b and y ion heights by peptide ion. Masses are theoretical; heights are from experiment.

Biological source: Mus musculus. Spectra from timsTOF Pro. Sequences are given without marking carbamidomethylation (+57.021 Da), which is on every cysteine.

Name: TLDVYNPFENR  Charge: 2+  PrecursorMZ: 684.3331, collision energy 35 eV
330.166 999 b3
418.204 208 y3
429.234 301 b4
565.273 123 y4
592.298 186 b5
662.326 601 y5
706.341 193 b6
776.369 628 y6
939.432 446 y7
1038.500 212 y8

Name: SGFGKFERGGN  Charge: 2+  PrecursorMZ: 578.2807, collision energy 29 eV
349.151 876 b4
403.205 784 y4
477.246 999 b5
532.247 784 y5
679.316 891 y6
753.357 722 b7
807.411 353 y7
864.432 415 y8
1011.501 707 y9

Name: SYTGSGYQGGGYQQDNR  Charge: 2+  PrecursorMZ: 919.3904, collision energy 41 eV
404.189 932 y3
532.247 999 y4
553.225 493 b6
660.306 893 y5
716.289 626 b7
823.369 146 y6
844.347 906 b8
880.391 519 y7
901.369 373 b9
937.412 573 y8
958.390 440 b10
994.434 839 y9